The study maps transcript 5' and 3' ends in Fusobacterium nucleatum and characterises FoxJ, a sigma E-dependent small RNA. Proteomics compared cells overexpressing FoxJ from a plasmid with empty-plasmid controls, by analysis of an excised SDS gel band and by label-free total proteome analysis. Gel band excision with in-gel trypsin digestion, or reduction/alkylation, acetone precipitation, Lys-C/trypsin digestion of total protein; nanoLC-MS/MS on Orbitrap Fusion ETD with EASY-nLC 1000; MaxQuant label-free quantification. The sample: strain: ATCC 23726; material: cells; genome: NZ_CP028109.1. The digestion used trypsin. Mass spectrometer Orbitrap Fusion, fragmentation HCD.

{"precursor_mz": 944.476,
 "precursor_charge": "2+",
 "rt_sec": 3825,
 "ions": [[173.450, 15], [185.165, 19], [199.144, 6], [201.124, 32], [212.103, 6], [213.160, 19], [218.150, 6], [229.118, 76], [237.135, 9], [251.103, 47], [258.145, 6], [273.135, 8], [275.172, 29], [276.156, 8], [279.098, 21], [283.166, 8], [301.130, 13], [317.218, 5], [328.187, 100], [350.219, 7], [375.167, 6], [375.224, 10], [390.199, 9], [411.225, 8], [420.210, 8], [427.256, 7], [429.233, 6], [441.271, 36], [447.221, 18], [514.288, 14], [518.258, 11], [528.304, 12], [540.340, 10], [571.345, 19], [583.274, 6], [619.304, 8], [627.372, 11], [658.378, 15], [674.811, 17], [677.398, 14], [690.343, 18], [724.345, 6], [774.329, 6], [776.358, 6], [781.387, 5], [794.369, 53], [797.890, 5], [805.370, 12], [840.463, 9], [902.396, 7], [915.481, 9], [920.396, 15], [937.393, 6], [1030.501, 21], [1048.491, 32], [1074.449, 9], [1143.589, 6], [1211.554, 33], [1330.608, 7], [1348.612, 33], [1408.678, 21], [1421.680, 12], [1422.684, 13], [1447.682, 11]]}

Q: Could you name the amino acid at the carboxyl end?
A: Lysine (K).

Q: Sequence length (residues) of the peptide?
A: The peptide is 18 residues long.

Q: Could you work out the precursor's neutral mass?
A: Computed: 1886.937 Da. Method: (m/z − 1.00728) × 2.

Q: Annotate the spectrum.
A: 328.19 [b3] | 229.12 [b2] | 441.27 [b4] | 1211.55 [y12] | 1348.61 [y13] | 1048.49 [y11] | 201.12 [a2] | 275.17 [y3] | 185.17 [internal-LV-CO] | 213.16 [internal-LV] | 690.34 [y8] | 447.22 [y5] | 674.81 [y13++] | 920.40 [y10] | 677.40 [b6] | 301.13 [internal-HY] | 805.37 [y9] | 1447.68 [y14] | 518.26 [y6] | 540.34 [b5] | 237.14 [internal-VH] | 390.20 [y4] | 840.46 [b7] | 273.14 [internal-HY-CO] | 619.30 [y7] | 350.22 [internal-IVH] | 1330.61 [y13-H2O] | 258.15 [y3-NH3] | 724.35 [y14++] | 218.15 [y2]

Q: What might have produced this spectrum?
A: DLVIVHYKDDATAGN[+0.9840]GAK
Estimated confidence: 95%
Alternatives: nothing close

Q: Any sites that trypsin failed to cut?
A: The enzyme failed to cut after K8, giving a count of 1.